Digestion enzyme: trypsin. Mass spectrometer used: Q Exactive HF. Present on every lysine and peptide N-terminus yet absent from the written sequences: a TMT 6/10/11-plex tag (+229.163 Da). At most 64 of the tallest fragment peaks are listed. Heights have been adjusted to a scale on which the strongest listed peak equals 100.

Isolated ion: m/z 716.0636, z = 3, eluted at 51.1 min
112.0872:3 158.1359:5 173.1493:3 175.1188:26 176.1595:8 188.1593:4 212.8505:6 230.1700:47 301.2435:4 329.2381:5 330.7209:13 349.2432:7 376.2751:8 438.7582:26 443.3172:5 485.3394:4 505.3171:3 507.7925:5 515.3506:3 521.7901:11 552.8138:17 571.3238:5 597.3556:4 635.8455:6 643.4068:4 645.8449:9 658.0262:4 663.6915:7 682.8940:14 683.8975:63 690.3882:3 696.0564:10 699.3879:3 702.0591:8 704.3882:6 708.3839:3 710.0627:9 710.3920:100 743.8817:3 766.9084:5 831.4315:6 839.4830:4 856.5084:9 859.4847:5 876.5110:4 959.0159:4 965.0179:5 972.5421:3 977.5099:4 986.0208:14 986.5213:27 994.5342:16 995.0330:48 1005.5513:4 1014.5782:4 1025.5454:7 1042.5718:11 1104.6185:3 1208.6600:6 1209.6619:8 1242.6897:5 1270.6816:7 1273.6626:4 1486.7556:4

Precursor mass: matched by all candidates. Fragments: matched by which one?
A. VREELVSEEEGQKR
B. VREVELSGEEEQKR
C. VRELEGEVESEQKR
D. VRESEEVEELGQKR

C
b and y ion matches: 10 for A, 8 for B, 20 for C and 8 for D.

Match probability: 0.99
Identified fragments:
112.0872	Imm-R-NH3
175.1188	y1
230.1700	intact tag
301.2435	a1
329.2381	b1
330.7209	y3++
438.7582	y5++
485.3394	b2
515.3506	y2-NH3
521.7901	b7++
552.8138	y7++
571.3238	b8++
597.3556	b3-NH3
635.8455	b9++
643.4068	y3-NH3
645.8449	y9++
710.0627	precursor-H2O+++
710.3920	precursor-NH3+++
743.8817	b11++
766.9084	y11++
831.4315	y12++
839.4830	b5-NH3
856.5084	b5
859.4847	y5-NH3
876.5110	y5
1005.5513	y6
1014.5782	a7
1025.5454	b7-NH3
1042.5718	b7
1104.6185	y7
1242.6897	a9
1270.6816	b9
1273.6626	y9-NH3
1486.7556	b11